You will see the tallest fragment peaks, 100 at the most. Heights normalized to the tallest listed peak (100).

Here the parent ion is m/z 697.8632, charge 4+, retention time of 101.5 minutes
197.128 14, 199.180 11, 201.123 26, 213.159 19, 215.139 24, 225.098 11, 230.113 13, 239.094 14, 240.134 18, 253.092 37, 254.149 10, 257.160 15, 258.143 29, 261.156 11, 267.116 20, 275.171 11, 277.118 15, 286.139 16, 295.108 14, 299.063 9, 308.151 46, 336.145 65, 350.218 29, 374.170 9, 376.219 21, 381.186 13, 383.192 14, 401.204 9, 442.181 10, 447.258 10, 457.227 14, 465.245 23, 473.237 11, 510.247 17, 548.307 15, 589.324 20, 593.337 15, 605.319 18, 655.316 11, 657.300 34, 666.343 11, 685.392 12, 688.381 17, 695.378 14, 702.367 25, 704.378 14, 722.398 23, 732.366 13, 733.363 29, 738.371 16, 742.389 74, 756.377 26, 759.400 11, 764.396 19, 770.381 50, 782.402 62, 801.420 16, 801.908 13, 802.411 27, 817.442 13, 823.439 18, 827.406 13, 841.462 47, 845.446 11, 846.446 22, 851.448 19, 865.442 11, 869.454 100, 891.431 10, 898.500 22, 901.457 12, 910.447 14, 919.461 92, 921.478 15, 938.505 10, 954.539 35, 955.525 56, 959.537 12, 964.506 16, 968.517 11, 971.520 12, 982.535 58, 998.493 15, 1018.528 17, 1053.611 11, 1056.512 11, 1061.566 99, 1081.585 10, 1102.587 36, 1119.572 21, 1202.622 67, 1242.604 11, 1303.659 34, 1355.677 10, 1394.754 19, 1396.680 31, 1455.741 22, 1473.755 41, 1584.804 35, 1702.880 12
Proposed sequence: none found

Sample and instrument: Biological source: Schistosoma mansoni. Recorded for this sample: material: male head; time: adult, 45 days after mouse infection; sex: male. Proteolysis was carried out with trypsin.